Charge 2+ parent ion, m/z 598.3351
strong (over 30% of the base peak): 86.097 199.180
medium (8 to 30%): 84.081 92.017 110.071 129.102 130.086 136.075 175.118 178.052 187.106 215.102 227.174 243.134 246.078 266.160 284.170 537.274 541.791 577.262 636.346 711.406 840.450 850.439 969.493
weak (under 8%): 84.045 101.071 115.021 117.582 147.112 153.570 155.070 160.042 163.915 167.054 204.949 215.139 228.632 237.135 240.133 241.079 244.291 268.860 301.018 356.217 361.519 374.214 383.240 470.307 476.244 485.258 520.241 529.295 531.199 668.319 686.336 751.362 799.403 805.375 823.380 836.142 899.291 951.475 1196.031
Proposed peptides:
  ILEEAEKVHK (confidence 99%)
PTMs: none; Calculated monoisotopic mass: 1194.6608 Da; Precursor mass error: -4.3 ppm; Matched intensity: 57%; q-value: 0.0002; Protein's organism: Nitrospira moscoviensis
Ion assignments: 84.045 -> Imm-E-H2O; 84.081 -> Imm-K-NH3; 86.097 -> Imm-L/I; 110.071 -> Imm-H; 129.102 -> y1-H2O; 130.086 -> y1-NH3; 147.112 -> y1; 199.180 -> a2; 215.139 -> int(LE-CO); 227.174 -> b2; 237.135 -> int(VH); 243.134 -> int(LE); 266.160 -> y2-H2O; 284.170 -> y2; 356.217 -> b3; 383.240 -> y3; 476.244 -> y8-H2O 2+; 485.258 -> b4; 541.791 -> y9 2+; 711.406 -> y6; 840.450 -> y7; 951.475 -> y8-H2O; 969.493 -> y8

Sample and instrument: Taxon: Nitrospira moscoviensis. Conditions of this sample: run type: fraction series; strain: M-1; genome: NZ_CP011801.1; material: cells; medium: NOB mineral salts medium with nitrite; setting: membrane bioreactor, steady state; extract: soluble protein fraction, high pH reversed-phase fractionated; fraction: high pH fraction 2. Proteins were cut into peptides with trypsin. Instrument of acquisition: Q Exactive.